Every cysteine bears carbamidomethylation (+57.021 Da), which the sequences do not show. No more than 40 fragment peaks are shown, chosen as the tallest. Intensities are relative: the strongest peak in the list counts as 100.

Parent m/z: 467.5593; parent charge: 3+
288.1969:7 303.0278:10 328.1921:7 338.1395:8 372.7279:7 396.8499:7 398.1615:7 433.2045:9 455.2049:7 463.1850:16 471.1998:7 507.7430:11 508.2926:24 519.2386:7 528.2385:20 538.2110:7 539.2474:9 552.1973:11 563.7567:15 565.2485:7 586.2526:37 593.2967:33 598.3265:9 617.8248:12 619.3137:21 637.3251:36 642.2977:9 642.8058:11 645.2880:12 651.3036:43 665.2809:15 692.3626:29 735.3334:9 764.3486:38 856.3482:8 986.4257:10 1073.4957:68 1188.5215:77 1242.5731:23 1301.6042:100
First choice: unknown
Neutral mass: 1399.656 Da

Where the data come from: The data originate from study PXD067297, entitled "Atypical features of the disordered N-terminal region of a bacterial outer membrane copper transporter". The biological source of the sample is Caulobacter vibrioides NA1000. Proteolysis was carried out with trypsin. Recorded on timsTOF Pro.